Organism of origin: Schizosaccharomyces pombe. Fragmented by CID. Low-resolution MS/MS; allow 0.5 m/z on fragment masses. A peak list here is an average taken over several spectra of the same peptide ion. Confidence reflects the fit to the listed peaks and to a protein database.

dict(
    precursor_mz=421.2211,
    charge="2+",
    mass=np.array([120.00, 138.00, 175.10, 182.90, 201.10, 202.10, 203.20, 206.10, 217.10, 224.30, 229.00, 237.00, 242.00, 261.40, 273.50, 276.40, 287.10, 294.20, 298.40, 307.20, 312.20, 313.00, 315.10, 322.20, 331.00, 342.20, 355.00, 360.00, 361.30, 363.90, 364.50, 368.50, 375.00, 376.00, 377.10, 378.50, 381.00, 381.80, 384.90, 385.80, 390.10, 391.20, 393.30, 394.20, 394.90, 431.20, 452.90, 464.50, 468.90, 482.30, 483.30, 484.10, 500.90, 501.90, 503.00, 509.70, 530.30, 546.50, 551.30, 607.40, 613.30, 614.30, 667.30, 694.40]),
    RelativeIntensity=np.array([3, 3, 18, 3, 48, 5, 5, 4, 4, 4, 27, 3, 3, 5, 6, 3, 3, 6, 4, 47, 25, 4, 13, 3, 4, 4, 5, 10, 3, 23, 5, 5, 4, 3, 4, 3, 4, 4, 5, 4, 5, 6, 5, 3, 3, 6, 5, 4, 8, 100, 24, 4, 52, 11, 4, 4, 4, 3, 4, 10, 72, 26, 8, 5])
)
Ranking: {"DLMAVHR": "99%"}
Mods: none | Chemical formula: C35H60N12O10S | Matched intensity: 62%
Peaks accounted for:
y4: 482.30
y5: 613.30
a2: 201.10
y5++: 307.20
b2: 229.00
y5 isotope: 614.30
y2: 312.20
y4 isotope: 483.30
y6++: 363.90
y1: 175.10
b3: 360.00
b6: 667.30
b4: 431.20
b5: 530.30
b3-H2O: 342.20